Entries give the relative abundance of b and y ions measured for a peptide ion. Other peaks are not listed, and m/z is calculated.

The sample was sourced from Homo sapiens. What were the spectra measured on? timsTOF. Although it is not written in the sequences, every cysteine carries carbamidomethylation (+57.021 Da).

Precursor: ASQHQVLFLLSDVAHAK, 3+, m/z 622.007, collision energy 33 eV
840.457 ... 100 [y8]
651.321 ... 93 [b6]
727.373 ... 81 [y7]
1024.557 ... 76 [b9]
1339.700 ... 75 [b12]
552.253 ... 71 [b5]
953.541 ... 59 [y9]
525.314 ... 57 [y5]
911.473 ... 57 [b8]
426.246 ... 55 [y4]
764.405 ... 49 [b7]
640.341 ... 33 [y6]
355.209 ... 24 [y3]

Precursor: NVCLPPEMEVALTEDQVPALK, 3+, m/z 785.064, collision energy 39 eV
428.287 ... 100 [y4]
260.197 ... 59 [y2]
810.381 ... 52 [b7]
487.233 ... 51 [b4]
933.979 ... 39 [y17^2]
584.286 ... 37 [b5]
1169.533 ... 36 [b10]
1184.652 ... 33 [y11]
899.483 ... 30 [y8]
642.364 ... 28 [y12^2]
770.441 ... 28 [y7]
1113.615 ... 26 [y10]
527.355 ... 22 [y5]
374.149 ... 20 [b3]
655.414 ... 19 [y6]
1070.464 ... 18 [b9]
941.422 ... 16 [b8]
1000.531 ... 13 [y9]
1070.537 ... 10 [y19^2]

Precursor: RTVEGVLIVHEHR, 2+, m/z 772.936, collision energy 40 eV
312.178 ... 100 [y2]
1059.606 ... 91 [y9]
790.432 ... 47 [y6]
1287.717 ... 46 [y11]
1370.754 ... 41 [b12]
642.357 ... 34 [b6]
1233.695 ... 31 [b11]

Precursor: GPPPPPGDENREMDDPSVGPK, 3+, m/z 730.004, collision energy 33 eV
584.340 ... 100 [y6]
920.413 ... 71 [y17^2]
968.939 ... 57 [y18^2]
1017.465 ... 57 [y19^2]
699.367 ... 44 [y7]
252.134 ... 41 [b3]
543.293 ... 39 [b6]
871.886 ... 38 [y16^2]
350.187 ... 37 [y7^2]
349.187 ... 35 [b4]
944.413 ... 5 [b18^2]
1021.450 ... 4 [b20^2]

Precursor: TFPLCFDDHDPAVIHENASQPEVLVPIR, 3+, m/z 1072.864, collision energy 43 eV
1226.117 ... 100 [y22^2]
619.291 ... 86 [b5]
1042.560 ... 85 [y19^2]
597.408 ... 78 [y5]
1111.090 ... 78 [y20^2]
883.404 ... 74 [b15^2]
696.477 ... 72 [y6]
1148.010 ... 71 [b20^2]
1040.465 ... 69 [b18^2]
1137.663 ... 66 [y10]
985.047 ... 64 [y18^2]
1299.651 ... 56 [y23^2]
851.468 ... 51 [y15^2]
825.519 ... 41 [y7]
922.572 ... 18 [y8]
1133.472 ... 17 [b9]
1701.928 ... 8 [y15]

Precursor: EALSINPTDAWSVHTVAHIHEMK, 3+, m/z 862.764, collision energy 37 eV
601.809 ... 100 [y10^2]
880.930 ... 97 [y15^2]
1037.002 ... 82 [y18^2]
931.454 ... 79 [y16^2]
1155.069 ... 76 [b21^2]
401.203 ... 74 [b4]
544.255 ... 66 [y4]
979.981 ... 59 [y17^2]
628.330 ... 57 [b6]
314.171 ... 55 [b3]
514.287 ... 54 [b5]
1137.060 ... 54 [y20^2]
794.398 ... 43 [y6]
657.339 ... 40 [y5]
865.435 ... 36 [y7]
1202.610 ... 29 [y10]
1093.544 ... 18 [y19^2]
1065.551 ... 16 [y9]

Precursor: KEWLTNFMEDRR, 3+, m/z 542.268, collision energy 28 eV
684.330 ... 100 [y10^2]
534.748 ... 55 [y8^2]
591.290 ... 51 [y9^2]
967.441 ... 36 [y7]
575.290 ... 30 [y4]
331.220 ... 29 [y2]
748.851 ... 27 [y11^2]